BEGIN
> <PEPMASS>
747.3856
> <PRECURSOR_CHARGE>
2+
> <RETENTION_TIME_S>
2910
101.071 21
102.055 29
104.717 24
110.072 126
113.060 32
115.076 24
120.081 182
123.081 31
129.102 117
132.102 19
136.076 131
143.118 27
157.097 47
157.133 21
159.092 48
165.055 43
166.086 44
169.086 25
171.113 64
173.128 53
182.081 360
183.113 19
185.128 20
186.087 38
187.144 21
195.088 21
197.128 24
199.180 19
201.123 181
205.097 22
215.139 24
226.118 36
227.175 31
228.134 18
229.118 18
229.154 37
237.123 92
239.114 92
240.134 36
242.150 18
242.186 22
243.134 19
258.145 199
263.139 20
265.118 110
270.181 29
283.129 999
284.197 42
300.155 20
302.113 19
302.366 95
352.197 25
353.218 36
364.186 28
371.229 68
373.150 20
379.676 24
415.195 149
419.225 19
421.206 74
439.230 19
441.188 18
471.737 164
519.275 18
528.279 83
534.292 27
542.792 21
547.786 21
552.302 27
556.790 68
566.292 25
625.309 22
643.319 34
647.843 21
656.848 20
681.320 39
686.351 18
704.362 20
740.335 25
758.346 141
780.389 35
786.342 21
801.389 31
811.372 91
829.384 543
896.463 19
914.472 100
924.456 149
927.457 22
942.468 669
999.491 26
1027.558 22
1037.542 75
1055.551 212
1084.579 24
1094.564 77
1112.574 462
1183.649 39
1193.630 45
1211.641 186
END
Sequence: HTLSGFDALLGVTY
Estimated confidence: 99%
Also possible: none
Calculated monoisotopic mass: 1492.7562 Da
Intensity explained: 86%
Backbone bonds with an ion: 11 of 13
Precursor neutral mass: 1492.757 Da
Cleavage: one end was not made by the enzyme
Order not shown by the fragments: H1-T2, G5-F6
Ions assigned: 110.072: immonium H | 120.081: immonium F | 129.102: int GV-CO | 136.076: immonium Y | 143.118: int LG-CO | 157.097: int GV | 157.133: int AL-CO | 171.113: int LG | 173.128: int LS-CO | 182.081: y(1) | 183.113: int LS-H2O | 185.128: int AL | 187.144: int TL-CO | 197.128: int TL-H2O | 199.180: int LL-CO | 201.123: int LS | 205.097: int GF | 215.139: int TL | 227.175: int LL | 239.114: b(2) | 240.134: int LSG-H2O | 258.145: int LSG | 265.118: y(2)-H2O | 270.181: int LGV | 283.129: y(2) | 284.197: int LLG | 300.155: int DAL | 352.197: b(3) | 364.186: y(3)-H2O | 371.229: int LGVT | 379.676: b(7)²⁺ | 415.195: b(8)²⁺ | 421.206: y(4)-H2O | 439.230: b(4) | 471.737: b(9)²⁺ | 519.275: b(10)-H2O²⁺ | 528.279: b(10)²⁺ | 534.292: y(5)-H2O | 547.786: b(11)-H2O²⁺ | 552.302: y(5) | 556.790: b(11)²⁺ | 625.309: b(6)-H2O | 643.319: b(6) | 647.843: b(13)-H2O²⁺ | 656.848: b(13)²⁺ | 740.335: b(7)-H2O | 758.346: b(7) | 801.389: a(8) | 811.372: b(8)-H2O | 829.384: b(8) | 914.472: a(9) | 924.456: b(9)-H2O | 942.468: b(9) | 1027.558: a(10) | 1037.542: b(10)-H2O | 1055.551: b(10) | 1084.579: a(11) | 1094.564: b(11)-H2O | 1112.574: b(11) | 1183.649: a(12) | 1193.630: b(12)-H2O | 1211.641: b(12)

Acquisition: The biological source of the sample is Legionella pneumophila. The study asks how transmembrane-domain effectors of Legionella pneumophila are secreted by the type IVb (Dot/Icm) secretion system. Bacterial crude membranes were separated on a sucrose density gradient into 12 fractions, and fractions were analysed by in-gel digestion and LC-MS/MS to profile effector localisation. Some inner membrane samples were urea-extracted before analysis. The digesting enzyme was trypsin. Fragmentation was carried out by HCD, with Q Exactive as the instrument.